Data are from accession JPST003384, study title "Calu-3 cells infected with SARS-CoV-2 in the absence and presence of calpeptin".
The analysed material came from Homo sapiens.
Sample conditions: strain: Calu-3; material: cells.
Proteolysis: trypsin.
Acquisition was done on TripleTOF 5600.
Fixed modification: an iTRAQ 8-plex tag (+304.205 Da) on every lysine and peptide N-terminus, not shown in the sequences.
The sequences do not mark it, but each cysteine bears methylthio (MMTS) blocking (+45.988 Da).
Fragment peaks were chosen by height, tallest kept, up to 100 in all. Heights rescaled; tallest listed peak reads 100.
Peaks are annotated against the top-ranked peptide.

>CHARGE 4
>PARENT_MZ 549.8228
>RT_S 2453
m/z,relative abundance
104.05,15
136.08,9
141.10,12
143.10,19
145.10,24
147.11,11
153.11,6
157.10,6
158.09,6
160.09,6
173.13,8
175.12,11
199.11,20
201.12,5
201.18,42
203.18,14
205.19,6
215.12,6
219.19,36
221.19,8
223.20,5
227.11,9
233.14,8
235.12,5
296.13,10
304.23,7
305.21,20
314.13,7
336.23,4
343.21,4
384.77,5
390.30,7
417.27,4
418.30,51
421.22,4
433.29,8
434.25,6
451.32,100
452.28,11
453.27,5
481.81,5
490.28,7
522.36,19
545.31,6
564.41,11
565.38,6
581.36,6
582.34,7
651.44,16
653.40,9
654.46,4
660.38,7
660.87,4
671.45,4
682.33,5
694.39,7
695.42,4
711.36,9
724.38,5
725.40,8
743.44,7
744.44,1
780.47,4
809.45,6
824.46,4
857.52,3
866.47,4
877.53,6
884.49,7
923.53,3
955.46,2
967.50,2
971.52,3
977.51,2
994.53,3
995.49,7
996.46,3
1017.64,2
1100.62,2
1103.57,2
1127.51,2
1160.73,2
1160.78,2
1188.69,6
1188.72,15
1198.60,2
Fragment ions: 451.32 -> y1; 564.41 -> y2; 651.44 -> y3; 780.47 -> y4; 877.53 -> y5; 418.30 -> b1; 671.45 -> b3; 336.23 -> b3(2+); 433.29 -> b5(2+); 481.81 -> b6(2+); 1188.69 -> b8; 660.38 -> b9(2+); 390.30 -> a1; 545.31 -> precursor-H2O(4+); 104.05 -> immonium M; 305.21 -> tag ion
Proposed sequence: LPRPPPPEMPESLK
Est. probability: 99%
Error: +1.1 ppm; Explained intensity: 34%; Bonds covered: 10 of 13; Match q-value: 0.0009; Protein match: Solute carrier family 25 member 3 (SLC25A3, Q00325); Species: Homo sapiens; Measured neutral mass: 2195.262 Da